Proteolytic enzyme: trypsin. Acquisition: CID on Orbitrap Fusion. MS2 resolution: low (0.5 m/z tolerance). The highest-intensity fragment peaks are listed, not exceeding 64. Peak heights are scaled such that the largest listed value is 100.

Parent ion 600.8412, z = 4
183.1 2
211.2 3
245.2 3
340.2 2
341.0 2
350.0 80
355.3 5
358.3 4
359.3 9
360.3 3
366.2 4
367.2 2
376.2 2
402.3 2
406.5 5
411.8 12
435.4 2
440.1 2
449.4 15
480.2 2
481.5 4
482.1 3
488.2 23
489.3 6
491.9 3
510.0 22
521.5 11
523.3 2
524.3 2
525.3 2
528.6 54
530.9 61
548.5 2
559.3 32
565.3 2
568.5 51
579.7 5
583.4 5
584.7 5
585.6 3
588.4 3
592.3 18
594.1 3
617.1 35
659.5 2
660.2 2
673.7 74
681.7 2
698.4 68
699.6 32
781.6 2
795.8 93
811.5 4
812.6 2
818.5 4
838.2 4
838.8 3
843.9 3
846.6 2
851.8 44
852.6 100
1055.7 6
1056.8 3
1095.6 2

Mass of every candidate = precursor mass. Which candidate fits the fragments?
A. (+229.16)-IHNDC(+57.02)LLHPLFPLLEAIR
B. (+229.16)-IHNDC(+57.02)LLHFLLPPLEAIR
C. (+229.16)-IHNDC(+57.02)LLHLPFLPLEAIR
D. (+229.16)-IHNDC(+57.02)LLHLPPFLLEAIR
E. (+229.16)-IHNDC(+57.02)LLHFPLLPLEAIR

C ((+229.16)-IHNDC(+57.02)LLHLPFLPLEAIR).

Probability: 99%
What each peak is: 350.0 [y6++]; 355.3 [b4++]; 359.3 [y3]; 360.3 [y3 isotope]; 406.5 [y7++]; 435.4 [b5++]; 449.4 [b9+++]; 480.2 [b2]; 488.2 [y4]; 489.3 [y4 isotope]; 491.9 [b6++]; 528.6 [y9++]; 530.9 [b11+++]; 548.5 [b7++]; 568.5 [b12+++]; 583.4 [y5-H2O]; 617.1 [b8++]; 673.7 [b9++]; 698.4 [y6]; 699.6 [y6 isotope]; 795.8 [b11++]; 811.5 [y7]; 812.6 [y7 isotope]; 851.8 [b12++]; 1055.7 [y9]; 1056.8 [y9 isotope]; 1095.6 [b7]